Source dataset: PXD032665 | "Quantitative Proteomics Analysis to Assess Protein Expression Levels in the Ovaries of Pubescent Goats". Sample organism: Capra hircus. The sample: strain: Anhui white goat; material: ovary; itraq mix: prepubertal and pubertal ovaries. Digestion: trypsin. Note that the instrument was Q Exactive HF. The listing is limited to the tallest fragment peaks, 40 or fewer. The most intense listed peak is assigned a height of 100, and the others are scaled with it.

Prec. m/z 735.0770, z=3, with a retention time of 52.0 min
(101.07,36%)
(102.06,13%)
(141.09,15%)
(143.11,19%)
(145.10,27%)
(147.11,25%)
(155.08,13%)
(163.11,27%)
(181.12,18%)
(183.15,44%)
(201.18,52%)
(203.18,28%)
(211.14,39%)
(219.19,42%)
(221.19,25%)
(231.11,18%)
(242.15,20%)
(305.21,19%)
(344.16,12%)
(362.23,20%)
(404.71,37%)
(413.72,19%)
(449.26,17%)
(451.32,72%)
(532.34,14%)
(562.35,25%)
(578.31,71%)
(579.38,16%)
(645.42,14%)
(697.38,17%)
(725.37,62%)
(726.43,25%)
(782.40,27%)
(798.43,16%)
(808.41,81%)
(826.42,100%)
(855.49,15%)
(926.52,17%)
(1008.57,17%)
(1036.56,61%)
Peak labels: 451.32 [y1]; 579.38 [y2]; 855.49 [y4]; 926.52 [y5]; 362.23 [b1]; 449.26 [b2]; 578.31 [b3]; 725.37 [b4]; 826.42 [b5]; 1036.56 [b7]; 562.35 [y2-NH3]; 808.41 [b5-H2O]; 697.38 [a4]; 798.43 [a5]; 1008.57 [a7]; 183.15 [internal PL-CO]; 211.14 [internal PL]; 242.15 [internal LQ]; 101.07 [immonium Q]; 102.06 [immonium E]
Peptide call: (itraq8)-GSEFTPLLQAEFQK(itraq8)
Confidence: 99%
Could also be: -
Theoretical neutral mass: 2202.2146 Da; Error: -2.5 ppm; Bonds covered: 10 of 13; Neutral mass: 2202.209 Da; Residues the ladder does not order: P6-L7, L8-Q9, E11-F12